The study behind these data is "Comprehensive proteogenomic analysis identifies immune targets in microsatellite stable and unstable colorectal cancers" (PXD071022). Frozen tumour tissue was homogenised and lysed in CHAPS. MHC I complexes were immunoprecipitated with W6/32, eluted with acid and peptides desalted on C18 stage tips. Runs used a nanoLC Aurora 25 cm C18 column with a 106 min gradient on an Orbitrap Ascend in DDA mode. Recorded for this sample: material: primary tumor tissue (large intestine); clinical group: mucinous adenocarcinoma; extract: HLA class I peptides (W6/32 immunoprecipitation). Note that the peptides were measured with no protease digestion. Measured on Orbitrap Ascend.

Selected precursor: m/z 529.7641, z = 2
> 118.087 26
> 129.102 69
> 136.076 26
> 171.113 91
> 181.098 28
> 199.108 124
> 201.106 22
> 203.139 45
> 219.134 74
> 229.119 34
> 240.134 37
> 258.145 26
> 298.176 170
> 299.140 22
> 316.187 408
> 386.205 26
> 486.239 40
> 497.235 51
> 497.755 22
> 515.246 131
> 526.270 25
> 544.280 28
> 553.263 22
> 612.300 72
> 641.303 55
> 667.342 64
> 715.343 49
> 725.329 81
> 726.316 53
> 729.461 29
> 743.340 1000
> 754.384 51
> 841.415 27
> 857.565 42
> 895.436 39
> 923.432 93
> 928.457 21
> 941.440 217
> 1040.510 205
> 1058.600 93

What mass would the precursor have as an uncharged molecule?
The calculation (m/z − 1.00728) × 2 returns 1057.514 Da.

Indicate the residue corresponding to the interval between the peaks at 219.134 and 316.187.
The observed gap, 97.053, agrees with the residue mass of proline (P), 97.053.

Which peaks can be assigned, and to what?
118.087 y1, 219.134 y2, 316.187 y3, 544.280 y5, 258.145 b2, 386.205 b3, 515.246 b4, 612.300 b5, 743.340 b6, 941.440 b8, 298.176 y3-H2O, 526.270 y5-H2O, 240.134 b2-H2O, 497.235 b4-H2O, 725.329 b6-H2O, 726.316 b6-NH3, 923.432 b8-H2O, 715.343 a6, 171.113 int(PT-CO), 181.098 int(PT-H2O), 199.108 int(PT)

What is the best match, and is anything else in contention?
KEQEPMPTV (near certain)

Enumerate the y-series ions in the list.
y1, y2, y3 and y5.

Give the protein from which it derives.
Jupiter microtubule associated homolog 2 (JPT2, Q9H910), residues 152 to 160.

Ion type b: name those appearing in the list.
b2, b3, b4, b5, b6 and b8.